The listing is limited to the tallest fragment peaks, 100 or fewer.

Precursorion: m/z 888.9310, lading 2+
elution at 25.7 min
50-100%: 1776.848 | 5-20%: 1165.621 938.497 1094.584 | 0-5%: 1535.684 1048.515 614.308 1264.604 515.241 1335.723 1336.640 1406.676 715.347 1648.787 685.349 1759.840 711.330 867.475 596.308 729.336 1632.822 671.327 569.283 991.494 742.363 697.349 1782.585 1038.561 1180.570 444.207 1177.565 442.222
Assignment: GAIEAASEGYLTHMAQK (90%)
Modifications: none | Calculated monoisotopic mass: 1775.8512 Da | Matched intensity: 75% | Protein match: PNPLA domain-containing protein (PDIGIT_LOCUS15570, A0A9W4XS86) | Residues: 319-335 | Taxon: Periconia digitata | Precursor neutral mass: 1775.847 Da | Order not shown by the fragments: G1-A2, Y10-L11, H13-K17
Fragment matches: 614.308: y5; 715.347: y6; 991.494: y8; 1048.515: y9; 1177.565: y10; 1264.604: y11; 1406.676: y13; 1535.684: y14; 1648.787: y15; 442.222: b5; 729.336: b8; 697.349: y6-H2O; 711.330: b8-H2O; 1776.848: precursor

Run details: The sample is from Periconia digitata. Experimental condition: strain: Y3 (CNCM I-4278); material: mycelium. Enzymatic digestion was performed using trypsin. Source instrument: timsTOF Pro.